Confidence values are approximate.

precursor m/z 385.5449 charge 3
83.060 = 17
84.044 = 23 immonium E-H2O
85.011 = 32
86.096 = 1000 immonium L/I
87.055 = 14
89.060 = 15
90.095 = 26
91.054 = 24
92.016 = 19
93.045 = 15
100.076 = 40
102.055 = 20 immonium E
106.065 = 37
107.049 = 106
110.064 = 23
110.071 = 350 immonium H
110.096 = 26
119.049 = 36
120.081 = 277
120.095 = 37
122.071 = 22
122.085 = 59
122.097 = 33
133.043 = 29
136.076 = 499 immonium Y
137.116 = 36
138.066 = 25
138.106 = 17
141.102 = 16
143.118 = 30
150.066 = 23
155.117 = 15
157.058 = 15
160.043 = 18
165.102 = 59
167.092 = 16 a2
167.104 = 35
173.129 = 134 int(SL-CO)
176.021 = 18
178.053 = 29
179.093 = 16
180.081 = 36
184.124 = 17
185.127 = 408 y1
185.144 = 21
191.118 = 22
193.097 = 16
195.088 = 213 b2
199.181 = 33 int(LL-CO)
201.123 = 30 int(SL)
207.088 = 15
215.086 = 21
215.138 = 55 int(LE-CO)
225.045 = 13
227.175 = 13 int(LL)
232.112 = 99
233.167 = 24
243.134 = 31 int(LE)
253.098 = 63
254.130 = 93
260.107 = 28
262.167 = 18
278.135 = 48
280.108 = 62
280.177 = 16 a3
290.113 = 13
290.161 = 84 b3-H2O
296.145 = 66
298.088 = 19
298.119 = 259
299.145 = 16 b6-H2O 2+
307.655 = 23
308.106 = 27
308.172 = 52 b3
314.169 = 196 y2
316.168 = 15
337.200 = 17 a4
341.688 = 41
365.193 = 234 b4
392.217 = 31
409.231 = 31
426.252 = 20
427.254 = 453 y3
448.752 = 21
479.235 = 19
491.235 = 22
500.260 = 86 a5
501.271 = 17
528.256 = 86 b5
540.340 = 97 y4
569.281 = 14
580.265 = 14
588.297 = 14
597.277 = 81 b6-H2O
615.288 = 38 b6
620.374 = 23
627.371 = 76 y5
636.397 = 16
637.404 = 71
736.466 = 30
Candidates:
#1 HGLGYSLLER(+10) 0.99
Modified residues: a heavy SILAC label on R10; Molecular formula: C45[13C]6H81N11[15N]4O15; Intensity explained: 62%; Backbone bonds with an ion: 8 of 9; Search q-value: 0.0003; Protein match: Helicase MOV-10 (MOV10, Q9HCE1); Position in protein: 696-705; Taxon: Homo sapiens; Measured neutral mass: 1153.613 Da; Residues whose order the peaks leave open: H1-G2

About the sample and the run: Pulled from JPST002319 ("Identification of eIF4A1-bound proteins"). Biological source: Homo sapiens. The sample: strain: HEK293; material: cells; extract: streptavidin pulldown; silac mix: light naive cells vs heavy SBP-tagged eIF4A1-expressing cells. Cleaved with trypsin. For these measurements the instrument was Q Exactive.